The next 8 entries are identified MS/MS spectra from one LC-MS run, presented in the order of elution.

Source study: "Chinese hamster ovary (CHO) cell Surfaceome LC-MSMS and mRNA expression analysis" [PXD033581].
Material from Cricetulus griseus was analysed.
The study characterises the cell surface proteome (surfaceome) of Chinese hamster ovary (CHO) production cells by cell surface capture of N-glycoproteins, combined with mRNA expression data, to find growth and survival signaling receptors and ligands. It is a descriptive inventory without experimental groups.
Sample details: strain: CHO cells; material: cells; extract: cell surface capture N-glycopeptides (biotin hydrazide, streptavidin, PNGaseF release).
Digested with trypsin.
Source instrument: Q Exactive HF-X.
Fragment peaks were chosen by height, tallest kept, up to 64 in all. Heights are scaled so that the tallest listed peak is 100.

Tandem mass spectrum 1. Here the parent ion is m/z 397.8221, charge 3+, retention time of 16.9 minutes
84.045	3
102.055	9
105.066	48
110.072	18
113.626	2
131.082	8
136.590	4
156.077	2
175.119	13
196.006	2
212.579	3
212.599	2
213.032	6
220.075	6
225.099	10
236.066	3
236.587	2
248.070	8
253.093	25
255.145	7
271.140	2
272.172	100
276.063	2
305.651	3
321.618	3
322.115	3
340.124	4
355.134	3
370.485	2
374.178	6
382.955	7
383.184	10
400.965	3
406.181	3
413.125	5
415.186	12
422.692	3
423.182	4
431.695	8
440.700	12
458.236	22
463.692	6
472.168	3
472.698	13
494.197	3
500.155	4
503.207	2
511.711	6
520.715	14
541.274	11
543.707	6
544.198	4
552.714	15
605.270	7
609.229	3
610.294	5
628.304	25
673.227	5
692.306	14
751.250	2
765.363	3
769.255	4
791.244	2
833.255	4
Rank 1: SC[+58.0055]NHSM[+15.9949]GEPR
Assignment confidence: 0.90
Annotated peaks:
84.045	3	imm E-H2O
102.055	9	imm E
105.066	48	?
110.072	18	imm H
113.626	2	?
131.082	8	?
136.590	4	y2++
156.077	2	?
175.119	13	y1
196.006	2	?
212.579	3	?
212.599	2	?
213.032	6	?
220.075	6	?
225.099	10	int(HS)
236.066	3	?
236.587	2	?
248.070	8	int(C[+58.0055]N-CO)
253.093	25	?
255.145	7	y2-NH3
271.140	2	?
272.172	100	y2
276.063	2	int(C[+58.0055]N)
305.651	3	?
321.618	3	?
322.115	3	?
340.124	4	?
355.134	3	?
370.485	2	?
374.178	6	?
382.955	7	?
383.184	10	y7-CH4SO++
400.965	3	?
406.181	3	y7-H2O++
413.125	5	int(C[+58.0055]NH)
415.186	12	y7++
422.692	3	?
423.182	4	?
431.695	8	?
440.700	12	?
458.236	22	y4
463.692	6	y8-NH3++
472.168	3	?
472.698	13	?
494.197	3	?
500.155	4	b4
503.207	2	?
511.711	6	?
520.715	14	y9-CH4SO++
541.274	11	y5-CH4SO
543.707	6	y9-H2O++
544.198	4	y9-NH3++
552.714	15	y9++
605.270	7	y5
609.229	3	?
610.294	5	?
628.304	25	y6-CH4SO
673.227	5	?
692.306	14	y6
751.250	2	?
765.363	3	y7-CH4SO
769.255	4	?
791.244	2	b7
833.255	4	?

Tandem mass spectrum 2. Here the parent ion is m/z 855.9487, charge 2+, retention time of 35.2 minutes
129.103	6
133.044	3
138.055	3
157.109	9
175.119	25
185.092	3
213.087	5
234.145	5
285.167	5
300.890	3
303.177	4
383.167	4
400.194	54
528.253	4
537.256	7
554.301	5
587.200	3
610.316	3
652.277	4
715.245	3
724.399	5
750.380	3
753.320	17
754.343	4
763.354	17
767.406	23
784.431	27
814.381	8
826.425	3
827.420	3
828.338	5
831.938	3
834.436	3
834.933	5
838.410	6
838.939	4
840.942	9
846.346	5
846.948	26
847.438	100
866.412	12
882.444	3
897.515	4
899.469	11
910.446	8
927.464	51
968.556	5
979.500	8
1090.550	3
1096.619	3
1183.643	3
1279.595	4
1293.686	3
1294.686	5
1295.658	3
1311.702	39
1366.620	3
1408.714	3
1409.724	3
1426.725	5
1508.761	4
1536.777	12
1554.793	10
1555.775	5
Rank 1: RQN[+0.9840]QSQALPPSSLQR
Assignment confidence: 0.99
Modifications: deamidation on N3
Monoisotopic mass: 1709.8809 Da
Bonds covered: 10 of 14
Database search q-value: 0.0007
Annotated peaks:
129.103	6	?
133.044	3	?
138.055	3	?
157.109	9	y1-H2O
175.119	25	y1
185.092	3	int(PS)
213.087	5	?
234.145	5	?
285.167	5	b2
300.890	3	?
303.177	4	y2
383.167	4	b3-NH3
400.194	54	b3
528.253	4	b4
537.256	7	?
554.301	5	?
587.200	3	?
610.316	3	int(PPSSLQ)
652.277	4	?
715.245	3	?
724.399	5	?
750.380	3	?
753.320	17	?
754.343	4	?
763.354	17	?
767.406	23	y7-NH3
784.431	27	y7
814.381	8	b7
826.425	3	?
827.420	3	?
828.338	5	?
831.938	3	?
834.436	3	?
834.933	5	?
838.410	6	?
838.939	4	?
840.942	9	?
846.346	5	?
846.948	26	prec-H2O++
847.438	100	prec-NH3++
866.412	12	?
882.444	3	?
897.515	4	y8
899.469	11	a8
910.446	8	b8-NH3
927.464	51	b8
968.556	5	y9
979.500	8	?
1090.550	3	?
1096.619	3	y10
1183.643	3	y11
1279.595	4	?
1293.686	3	y12-H2O
1294.686	5	y12-NH3
1295.658	3	?
1311.702	39	y12
1366.620	3	?
1408.714	3	b13
1409.724	3	b13 isotope
1426.725	5	y13
1508.761	4	?
1536.777	12	b14
1554.793	10	y14
1555.775	5	?

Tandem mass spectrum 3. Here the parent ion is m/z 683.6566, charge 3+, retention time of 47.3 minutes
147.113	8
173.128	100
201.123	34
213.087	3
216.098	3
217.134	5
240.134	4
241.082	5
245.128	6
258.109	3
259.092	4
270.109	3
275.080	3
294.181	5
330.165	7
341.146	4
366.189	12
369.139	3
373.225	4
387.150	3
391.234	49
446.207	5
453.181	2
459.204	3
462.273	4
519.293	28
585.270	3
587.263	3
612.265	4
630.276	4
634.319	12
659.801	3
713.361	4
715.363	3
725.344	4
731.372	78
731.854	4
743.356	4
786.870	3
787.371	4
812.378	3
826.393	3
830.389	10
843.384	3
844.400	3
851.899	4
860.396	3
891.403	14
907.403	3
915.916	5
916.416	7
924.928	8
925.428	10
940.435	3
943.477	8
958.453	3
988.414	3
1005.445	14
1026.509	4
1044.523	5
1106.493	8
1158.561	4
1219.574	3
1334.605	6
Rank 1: SLEEQKNLTNC[+58.0055]PDGAPFK
Assignment confidence: 0.90
Annotated peaks:
147.113	8	y1
173.128	100	a2
201.123	34	b2
213.087	3	int(PD)
216.098	3	int(TN)
217.134	5	int(PF-CO)
240.134	4	?
241.082	5	int(EE-H2O)
245.128	6	int(PF)
258.109	3	int(EQ)
259.092	4	int(EE)
270.109	3	int(PDG)
275.080	3	?
294.181	5	y2
330.165	7	b3
341.146	4	int(PDGA)
366.189	12	y7++
369.139	3	int(EEQ-H2O)
373.225	4	y3-H2O
387.150	3	int(EEQ)
391.234	49	y3
446.207	5	?
453.181	2	?
459.204	3	b4
462.273	4	y4
519.293	28	y5
585.270	3	int(PDGAPF)
587.263	3	b5
612.265	4	?
630.276	4	?
634.319	12	y6
659.801	3	b11++
713.361	4	y7-H2O
715.363	3	b6
725.344	4	?
731.372	78	y7
731.854	4	y13++
743.356	4	?
786.870	3	y14-H2O++
787.371	4	y14-NH3++
812.378	3	b7-NH3
826.393	3	?
830.389	10	?
843.384	3	?
844.400	3	?
851.899	4	?
860.396	3	y15++
891.403	14	?
907.403	3	?
915.916	5	y16-H2O++
916.416	7	y16-NH3++
924.928	8	y16++
925.428	10	y16++ isotope
940.435	3	?
943.477	8	?
958.453	3	?
988.414	3	y9-H2O
1005.445	14	?
1026.509	4	b9-NH3
1044.523	5	?
1106.493	8	?
1158.561	4	?
1219.574	3	?
1334.605	6	y12

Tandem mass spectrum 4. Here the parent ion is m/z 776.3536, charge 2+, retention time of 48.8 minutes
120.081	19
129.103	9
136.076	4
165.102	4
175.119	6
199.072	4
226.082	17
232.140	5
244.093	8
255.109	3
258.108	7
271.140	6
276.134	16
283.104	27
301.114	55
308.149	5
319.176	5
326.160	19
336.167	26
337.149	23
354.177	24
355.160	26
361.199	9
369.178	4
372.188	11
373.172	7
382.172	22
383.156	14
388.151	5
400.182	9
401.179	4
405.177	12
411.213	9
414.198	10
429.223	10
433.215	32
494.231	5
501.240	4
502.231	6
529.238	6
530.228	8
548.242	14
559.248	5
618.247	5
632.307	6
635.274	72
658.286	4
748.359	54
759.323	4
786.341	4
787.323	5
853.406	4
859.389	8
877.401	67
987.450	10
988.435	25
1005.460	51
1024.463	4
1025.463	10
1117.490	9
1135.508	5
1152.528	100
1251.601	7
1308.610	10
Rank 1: ENGVFQEISN[+0.9840]NSGR
Assignment confidence: 0.95
Modifications: deamidation on N10
Monoisotopic mass: 1550.6961 Da
Bonds covered: 12 of 13
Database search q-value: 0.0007
Annotated peaks:
120.081	19	imm F
129.103	9	?
136.076	4	?
165.102	4	?
175.119	6	y1
199.072	4	?
226.082	17	b2-H2O
232.140	5	y2
244.093	8	b2
255.109	3	?
258.108	7	int(QE)
271.140	6	int(NGV)
276.134	16	int(FQ)
283.104	27	b3-H2O
301.114	55	b3
308.149	5	?
319.176	5	y3
326.160	19	?
336.167	26	?
337.149	23	?
354.177	24	?
355.160	26	?
361.199	9	?
369.178	4	?
372.188	11	a4
373.172	7	?
382.172	22	b4-H2O
383.156	14	b4-NH3
388.151	5	?
400.182	9	b4
401.179	4	?
405.177	12	int(FQE)
411.213	9	?
414.198	10	?
429.223	10	?
433.215	32	y4
494.231	5	y9-H2O++
501.240	4	?
502.231	6	?
529.238	6	b5-H2O
530.228	8	b5-NH3
548.242	14	y5
559.248	5	?
618.247	5	y6-NH3
632.307	6	?
635.274	72	y6
658.286	4	b6-NH3
748.359	54	y7
759.323	4	?
786.341	4	b7-H2O
787.323	5	b7-NH3
853.406	4	?
859.389	8	y8-H2O
877.401	67	y8
987.450	10	b9-NH3
988.435	25	y9-NH3
1005.460	51	y9
1024.463	4	?
1025.463	10	?
1117.490	9	?
1135.508	5	y10-NH3
1152.528	100	y10
1251.601	7	y11
1308.610	10	y12

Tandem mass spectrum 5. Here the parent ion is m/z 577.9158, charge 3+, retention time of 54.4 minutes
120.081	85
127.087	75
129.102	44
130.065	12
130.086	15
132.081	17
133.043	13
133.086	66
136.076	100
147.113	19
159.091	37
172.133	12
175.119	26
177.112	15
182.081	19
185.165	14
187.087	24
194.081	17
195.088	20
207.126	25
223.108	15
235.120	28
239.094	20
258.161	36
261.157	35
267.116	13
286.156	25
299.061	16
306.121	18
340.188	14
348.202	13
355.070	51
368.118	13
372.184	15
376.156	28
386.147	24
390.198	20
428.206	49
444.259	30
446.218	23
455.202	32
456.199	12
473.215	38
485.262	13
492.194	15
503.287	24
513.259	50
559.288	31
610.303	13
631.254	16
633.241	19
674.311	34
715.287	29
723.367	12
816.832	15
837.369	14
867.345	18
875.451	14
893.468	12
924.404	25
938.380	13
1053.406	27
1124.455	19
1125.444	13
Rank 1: VWQGHANASFC[+58.0055]PHGY
Assignment confidence: 0.85
Annotated peaks:
120.081	85	imm F
127.087	75	?
129.102	44	?
130.065	12	?
130.086	15	?
132.081	17	?
133.043	13	?
133.086	66	?
136.076	100	imm Y
147.113	19	?
159.091	37	imm W
172.133	12	?
175.119	26	?
177.112	15	?
182.081	19	y1
185.165	14	?
187.087	24	?
194.081	17	?
195.088	20	?
207.126	25	?
223.108	15	?
235.120	28	?
239.094	20	?
258.161	36	a2
261.157	35	?
267.116	13	?
286.156	25	b2
299.061	16	?
306.121	18	?
340.188	14	?
348.202	13	?
355.070	51	?
368.118	13	?
372.184	15	?
376.156	28	y3
386.147	24	?
390.198	20	?
428.206	49	?
444.259	30	?
446.218	23	?
455.202	32	y4-H2O
456.199	12	?
473.215	38	y4
485.262	13	?
492.194	15	?
503.287	24	?
513.259	50	?
559.288	31	?
610.303	13	?
631.254	16	y11++
633.241	19	?
674.311	34	?
715.287	29	y13-NH3++
723.367	12	?
816.832	15	y14++
837.369	14	?
867.345	18	?
875.451	14	?
893.468	12	?
924.404	25	?
938.380	13	?
1053.406	27	y9
1124.455	19	y10
1125.444	13	?

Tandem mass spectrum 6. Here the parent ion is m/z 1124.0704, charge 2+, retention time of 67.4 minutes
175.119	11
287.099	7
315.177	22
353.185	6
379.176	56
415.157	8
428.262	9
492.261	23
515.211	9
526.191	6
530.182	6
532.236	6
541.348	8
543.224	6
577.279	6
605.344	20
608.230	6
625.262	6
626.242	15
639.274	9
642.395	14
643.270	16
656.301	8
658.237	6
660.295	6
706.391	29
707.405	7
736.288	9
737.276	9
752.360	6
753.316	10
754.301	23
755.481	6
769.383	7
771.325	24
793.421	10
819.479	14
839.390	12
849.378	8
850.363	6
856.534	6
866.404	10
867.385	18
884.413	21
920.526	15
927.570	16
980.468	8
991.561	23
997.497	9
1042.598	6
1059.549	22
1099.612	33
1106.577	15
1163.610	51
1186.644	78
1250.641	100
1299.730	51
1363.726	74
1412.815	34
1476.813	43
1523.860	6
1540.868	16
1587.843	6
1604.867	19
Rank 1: LDN[+0.9840]GNQQLLSGN[+0.9840]ATLTLIGM[+15.9949]R
Assignment confidence: 0.85
Alternatives: LDNGN[+0.9840]QQLLSGN[+0.9840]ATLTLIGM[+15.9949]R 0.10
Modifications: deamidation on N3, deamidation on N12 and oxidation on M20
Monoisotopic mass: 2246.1213 Da
Bonds covered: 14 of 20
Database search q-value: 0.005
Annotated peaks for the first candidate:
175.119	11	y1
287.099	7	int(N[+0.9840]GN)
315.177	22	y3-CH4SO
353.185	6	?
379.176	56	y3
415.157	8	int(N[+0.9840]GNQ)
428.262	9	y4-CH4SO
492.261	23	y4
515.211	9	b5
526.191	6	?
530.182	6	?
532.236	6	?
541.348	8	y5-CH4SO
543.224	6	?
577.279	6	?
605.344	20	y5
608.230	6	?
625.262	6	b6-H2O
626.242	15	b6-NH3
639.274	9	?
642.395	14	y6-CH4SO
643.270	16	b6
656.301	8	?
658.237	6	?
660.295	6	?
706.391	29	y6
707.405	7	?
736.288	9	?
737.276	9	?
752.360	6	?
753.316	10	b7-H2O
754.301	23	b7-NH3
755.481	6	y7-CH4SO
769.383	7	?
771.325	24	b7
793.421	10	?
819.479	14	y7
839.390	12	?
849.378	8	?
850.363	6	?
856.534	6	?
866.404	10	b8-H2O
867.385	18	b8-NH3
884.413	21	b8
920.526	15	y8
927.570	16	?
980.468	8	b9-NH3
991.561	23	y9
997.497	9	b9
1042.598	6	?
1059.549	22	?
1099.612	33	y11-CH4SO
1106.577	15	?
1163.610	51	y11
1186.644	78	y12-CH4SO
1250.641	100	y12
1299.730	51	y13-CH4SO
1363.726	74	y13
1412.815	34	y14-CH4SO
1476.813	43	y14
1523.860	6	?
1540.868	16	y15-CH4SO
1587.843	6	y15-NH3
1604.867	19	y15

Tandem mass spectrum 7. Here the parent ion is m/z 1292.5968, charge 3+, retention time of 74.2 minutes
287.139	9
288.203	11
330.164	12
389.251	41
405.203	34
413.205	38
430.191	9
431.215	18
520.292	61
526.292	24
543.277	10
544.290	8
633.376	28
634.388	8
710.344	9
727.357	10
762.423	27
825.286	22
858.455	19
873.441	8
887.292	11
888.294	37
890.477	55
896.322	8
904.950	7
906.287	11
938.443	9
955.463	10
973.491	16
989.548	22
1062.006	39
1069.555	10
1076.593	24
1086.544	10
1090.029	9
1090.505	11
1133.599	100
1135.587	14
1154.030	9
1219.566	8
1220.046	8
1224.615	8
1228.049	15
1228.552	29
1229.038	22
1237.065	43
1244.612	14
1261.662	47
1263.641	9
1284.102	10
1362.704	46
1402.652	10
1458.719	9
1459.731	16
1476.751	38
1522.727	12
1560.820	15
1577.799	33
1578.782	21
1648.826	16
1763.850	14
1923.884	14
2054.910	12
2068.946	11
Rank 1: SELTISNLDINSDPGTYMC[+58.0055]NATNTQGSVQEIMTLR picked at isotope +1
Assignment confidence: 0.85
Annotated peaks:
287.139	9	?
288.203	11	y2
330.164	12	b3
389.251	41	y3
405.203	34	?
413.205	38	b4-H2O
430.191	9	int(SNLD)
431.215	18	b4
520.292	61	y4
526.292	24	b5-H2O
543.277	10	?
544.290	8	b5
633.376	28	y5
634.388	8	?
710.344	9	?
727.357	10	b7-H2O
762.423	27	y6
825.286	22	?
858.455	19	b8
873.441	8	y7-NH3
887.292	11	?
888.294	37	?
890.477	55	y7
896.322	8	?
904.950	7	?
906.287	11	?
938.443	9	?
955.463	10	b9-H2O
973.491	16	b9
989.548	22	y8
1062.006	39	?
1069.555	10	b10-NH3
1076.593	24	y9
1086.544	10	?
1090.029	9	?
1090.505	11	?
1133.599	100	y10
1135.587	14	?
1154.030	9	?
1219.566	8	?
1220.046	8	?
1224.615	8	?
1228.049	15	y22-H2O++
1228.552	29	y22-NH3++
1229.038	22	?
1237.065	43	y22++
1244.612	14	y11-NH3
1261.662	47	y11
1263.641	9	?
1284.102	10	?
1362.704	46	y12
1402.652	10	b13
1458.719	9	y13-H2O
1459.731	16	y13-NH3
1476.751	38	y13
1522.727	12	?
1560.820	15	?
1577.799	33	y14
1578.782	21	?
1648.826	16	y15
1763.850	14	?
1923.884	14	y17
2054.910	12	y18
2068.946	11	?

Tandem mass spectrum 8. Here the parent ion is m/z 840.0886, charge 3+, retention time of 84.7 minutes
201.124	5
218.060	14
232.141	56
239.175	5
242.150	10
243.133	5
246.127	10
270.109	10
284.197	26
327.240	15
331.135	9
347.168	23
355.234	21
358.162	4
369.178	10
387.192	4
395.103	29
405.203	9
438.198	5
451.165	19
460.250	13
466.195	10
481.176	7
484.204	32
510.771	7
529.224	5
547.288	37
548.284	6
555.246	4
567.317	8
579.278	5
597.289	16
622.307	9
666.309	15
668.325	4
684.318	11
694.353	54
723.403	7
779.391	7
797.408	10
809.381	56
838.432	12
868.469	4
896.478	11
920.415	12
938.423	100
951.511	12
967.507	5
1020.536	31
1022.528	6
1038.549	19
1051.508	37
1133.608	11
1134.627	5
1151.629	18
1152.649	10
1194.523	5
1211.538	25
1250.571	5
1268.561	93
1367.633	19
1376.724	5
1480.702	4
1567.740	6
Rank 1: LGLAPGDVNISLVGC[+58.0055]IEDFSIN[+0.9840]GR
Assignment confidence: 0.90
Annotated peaks:
201.124	5	int(IS)
218.060	14	?
232.141	56	y2
239.175	5	?
242.150	10	int(GLA)
243.133	5	int(IE)
246.127	10	?
270.109	10	int(PGD)
284.197	26	b3
327.240	15	a4
331.135	9	?
347.168	23	y3
355.234	21	b4
358.162	4	int(IED)
369.178	10	int(PGDV)
387.192	4	?
395.103	29	?
405.203	9	?
438.198	5	?
451.165	19	?
460.250	13	y4
466.195	10	?
481.176	7	?
484.204	32	?
510.771	7	?
529.224	5	?
547.288	37	y5
548.284	6	?
555.246	4	?
567.317	8	?
579.278	5	?
597.289	16	?
622.307	9	?
666.309	15	?
668.325	4	?
684.318	11	?
694.353	54	y6
723.403	7	b8
779.391	7	?
797.408	10	?
809.381	56	y7
838.432	12	?
868.469	4	?
896.478	11	?
920.415	12	y8-H2O
938.423	100	y8
951.511	12	?
967.507	5	?
1020.536	31	b11-NH3
1022.528	6	?
1038.549	19	?
1051.508	37	y9
1133.608	11	?
1134.627	5	?
1151.629	18	?
1152.649	10	?
1194.523	5	?
1211.538	25	?
1250.571	5	?
1268.561	93	?
1367.633	19	?
1376.724	5	?
1480.702	4	?
1567.740	6	?